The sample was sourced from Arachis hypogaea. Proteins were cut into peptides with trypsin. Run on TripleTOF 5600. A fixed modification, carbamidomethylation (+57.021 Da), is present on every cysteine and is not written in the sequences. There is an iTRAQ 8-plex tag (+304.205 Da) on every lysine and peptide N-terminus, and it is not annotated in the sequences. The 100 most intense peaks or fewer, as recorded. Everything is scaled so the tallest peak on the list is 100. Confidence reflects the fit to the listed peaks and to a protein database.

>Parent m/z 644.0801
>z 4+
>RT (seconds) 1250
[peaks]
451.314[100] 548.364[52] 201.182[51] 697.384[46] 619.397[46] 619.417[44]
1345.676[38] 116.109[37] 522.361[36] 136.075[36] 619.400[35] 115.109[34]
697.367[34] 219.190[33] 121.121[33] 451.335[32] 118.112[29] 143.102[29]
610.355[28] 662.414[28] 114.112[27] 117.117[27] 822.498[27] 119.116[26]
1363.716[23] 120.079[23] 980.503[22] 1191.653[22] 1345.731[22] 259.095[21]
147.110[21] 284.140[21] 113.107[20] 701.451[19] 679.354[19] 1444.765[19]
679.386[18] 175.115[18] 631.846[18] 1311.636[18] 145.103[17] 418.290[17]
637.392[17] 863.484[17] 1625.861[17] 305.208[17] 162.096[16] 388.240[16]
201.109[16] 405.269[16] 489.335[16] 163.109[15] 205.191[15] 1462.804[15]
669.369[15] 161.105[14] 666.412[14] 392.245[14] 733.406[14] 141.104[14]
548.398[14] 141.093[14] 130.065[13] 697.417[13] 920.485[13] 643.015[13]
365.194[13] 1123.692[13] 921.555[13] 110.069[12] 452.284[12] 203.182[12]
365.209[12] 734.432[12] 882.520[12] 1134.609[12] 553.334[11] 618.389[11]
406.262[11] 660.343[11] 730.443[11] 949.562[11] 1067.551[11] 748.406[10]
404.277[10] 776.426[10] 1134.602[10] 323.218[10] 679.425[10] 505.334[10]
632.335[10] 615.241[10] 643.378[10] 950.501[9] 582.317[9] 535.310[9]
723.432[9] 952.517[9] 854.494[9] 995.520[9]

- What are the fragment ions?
  y1 = 451.31, y2 = 548.36, y4 = 734.43, b1 = 392.25, b2 = 505.33, b3 = 618.39, b5 = 882.52, b7 = 1134.61, b8 = 1191.65, b9²⁺ = 631.85, b10 = 1363.72, b11 = 1462.80, b12 = 1625.86, b14²⁺ = 920.49, b4-H2O = 701.45, b10-H2O = 1345.73, b11-H2O = 1444.77, Imm-H = 110.07, Imm-Y = 136.08, cleaved tag = 305.21, reporter ion = 113.11, reporter ion = 114.11, reporter ion = 115.11, reporter ion = 116.11, reporter ion = 117.12, reporter ion = 118.11, reporter ion = 119.12, reporter ion = 121.12

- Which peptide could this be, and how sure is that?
  SILTYHDGATVYVDGEPK
Probability correct: 99%
Other possibilities: -
Probably co-isolated: TFGSPWSDEPAK/3 at m/z 644.00, with y2 = 522.36, b2 = 553.33, b3 = 610.36, y3 = 619.40, b4 = 697.38, y5 = 863.48, y6 = 950.50, b6 = 980.50, b7 = 1067.55